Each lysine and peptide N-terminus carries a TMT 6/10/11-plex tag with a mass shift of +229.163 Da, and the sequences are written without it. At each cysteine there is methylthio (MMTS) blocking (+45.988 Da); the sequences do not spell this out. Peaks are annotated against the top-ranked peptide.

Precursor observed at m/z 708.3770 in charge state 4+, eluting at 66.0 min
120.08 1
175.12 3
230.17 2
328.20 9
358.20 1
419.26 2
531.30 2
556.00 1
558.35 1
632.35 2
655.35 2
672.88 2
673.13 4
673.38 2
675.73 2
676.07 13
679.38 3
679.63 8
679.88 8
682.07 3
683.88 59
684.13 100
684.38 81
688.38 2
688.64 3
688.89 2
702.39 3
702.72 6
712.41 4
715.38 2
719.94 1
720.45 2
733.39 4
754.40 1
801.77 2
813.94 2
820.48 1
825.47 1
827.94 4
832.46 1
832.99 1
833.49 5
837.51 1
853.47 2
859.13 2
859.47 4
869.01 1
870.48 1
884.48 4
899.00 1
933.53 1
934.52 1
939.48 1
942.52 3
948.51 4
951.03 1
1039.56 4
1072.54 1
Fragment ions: 120.08 = immonium F | 175.12 = y1 | 230.17 = intact tag | 328.20 = y6++ | 419.26 = y8-H3PO4++ | 531.30 = b3 | 558.35 = y5 | 632.35 = b4 | 655.35 = b10++ | 683.88 = parent-H3PO4++++ | 684.13 = parent-H3PO4++++ isotope | 684.38 = parent-H3PO4++++ 2nd isotope | 712.41 = y13-H3PO4++ | 715.38 = b5-H2O | 733.39 = b5 | 754.40 = b12++ | 827.94 = b13++ | 832.46 = b6 | 837.51 = y8-H3PO4 | 884.48 = b14++ | 948.51 = b15++ | 951.03 = y17-H3PO4++ | 1039.56 = b17-H3PO4++
Shortlist:
- TAETTVSFSRPTFLQLS[+79.9663]PGGLRR [0.99]
PTMs: phosphorylation on S17
Molecular formula: C119[13C]4H202N34[15N]O39P
Calculated monoisotopic mass: 2829.4741 Da
Precursor error: +1.7 ppm
Share of listed intensity explained: 75%
Backbone bonds with an ion: 12 of 22
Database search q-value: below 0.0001
Precursor neutral mass: 2829.479 Da
Order not shown by the fragments: T1-E3, S7-R10, P11-T12, L16-S17, G19-R22

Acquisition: The sample under study is from Mus musculus. Sample conditions: strain: C57BL/6J; material: quadriceps muscle; extract: TiO2 phosphopeptide enrichment (acetyl-lysine flow-through); sex: male; mixed groups: young, aged, aged + Corylin, pooled reference. Protease: trypsin. The instrument in this experiment was Orbitrap Fusion Lumos.